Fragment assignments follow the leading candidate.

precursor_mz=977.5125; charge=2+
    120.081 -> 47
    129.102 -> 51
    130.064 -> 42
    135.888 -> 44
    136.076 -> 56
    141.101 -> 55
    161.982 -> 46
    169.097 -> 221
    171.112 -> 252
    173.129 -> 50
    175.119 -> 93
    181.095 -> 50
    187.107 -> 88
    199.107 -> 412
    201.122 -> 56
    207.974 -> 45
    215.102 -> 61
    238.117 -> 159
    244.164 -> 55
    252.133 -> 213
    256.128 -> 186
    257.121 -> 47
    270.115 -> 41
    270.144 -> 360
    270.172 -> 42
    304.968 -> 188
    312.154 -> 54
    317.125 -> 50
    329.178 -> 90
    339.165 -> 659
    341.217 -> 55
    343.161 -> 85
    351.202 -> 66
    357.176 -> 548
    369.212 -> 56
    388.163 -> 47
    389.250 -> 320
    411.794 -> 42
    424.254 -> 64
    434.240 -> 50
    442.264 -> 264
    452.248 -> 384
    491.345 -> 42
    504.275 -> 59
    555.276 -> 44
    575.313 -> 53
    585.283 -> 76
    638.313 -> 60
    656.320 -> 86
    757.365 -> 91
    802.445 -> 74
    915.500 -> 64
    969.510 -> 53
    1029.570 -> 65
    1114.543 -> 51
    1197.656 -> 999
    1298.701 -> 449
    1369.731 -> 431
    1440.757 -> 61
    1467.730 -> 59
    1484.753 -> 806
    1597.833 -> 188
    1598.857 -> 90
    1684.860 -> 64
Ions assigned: 141.101 internal PA-28; 169.097 internal PA; 171.112 a2; 173.129 internal SI-28; 175.119 y1; 181.095 b2-18; 199.107 b2; 201.122 internal SI; 238.117 internal PAS-18; 252.133 b3-18; 256.128 internal PAS; 270.144 b3; 329.178 a4; 339.165 b4-18; 341.217 internal INL; 357.176 b4; 369.212 internal PASI; 389.250 y3; 452.248 b5-18; 504.275 y4; 555.276 internal PASIN[Deamidated]A; 575.313 y5; 585.283 b6; 638.313 b7-18; 656.320 b7; 757.365 b8; 802.445 y7; 1029.570 y9; 1197.656 y11; 1298.701 y12; 1369.731 y13; 1467.730 y14-17; 1484.753 y14; 1597.833 y15; 1684.860 y16
ID: TPASIN[Deamidated]ATPANINLADLTR
Reliability: 99%
Alternative assignments: n/a
Modifications: deamidation on N6 | Elemental formula: C83H140N24O30 | Theoretical neutral mass: 1953.0167 Da | Precursor mass error: -3.2 ppm | Matched intensity: 80% | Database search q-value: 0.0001 | Precursor neutral mass: 1953.010 Da

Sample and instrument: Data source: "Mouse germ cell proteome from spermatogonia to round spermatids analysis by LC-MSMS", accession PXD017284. The sample analysed here came from Mus musculus. Sample details: material: male germ cells; fraction: fraction 3. Proteins were proteolysed with trypsin. The peptide ions were fragmented by HCD; the mass spectrometer was Q Exactive HF.